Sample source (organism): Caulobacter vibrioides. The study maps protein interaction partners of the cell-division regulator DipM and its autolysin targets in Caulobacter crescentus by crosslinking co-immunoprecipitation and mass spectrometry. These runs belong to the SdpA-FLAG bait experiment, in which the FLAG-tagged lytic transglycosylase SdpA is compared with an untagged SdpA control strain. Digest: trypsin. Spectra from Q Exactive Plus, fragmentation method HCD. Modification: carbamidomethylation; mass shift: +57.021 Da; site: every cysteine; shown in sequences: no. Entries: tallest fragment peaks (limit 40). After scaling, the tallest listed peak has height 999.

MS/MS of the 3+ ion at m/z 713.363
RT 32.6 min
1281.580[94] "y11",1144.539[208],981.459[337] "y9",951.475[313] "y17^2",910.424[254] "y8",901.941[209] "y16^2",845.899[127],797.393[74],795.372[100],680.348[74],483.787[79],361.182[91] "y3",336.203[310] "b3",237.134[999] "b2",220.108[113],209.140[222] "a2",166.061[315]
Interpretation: VHVLTHGLHYASSVFEGER (prob. 0.90)
Monoisotopic mass: 2137.0705 Da
Share of listed intensity explained: 72%
Cleavages seen: 6 of 18
Source protein: Branched-chain-amino-acid aminotransferase (ilvE, A0A0H3CB77)
Location: 27-45
Protein's organism: Caulobacter vibrioides
Measured neutral mass: 2137.067 Da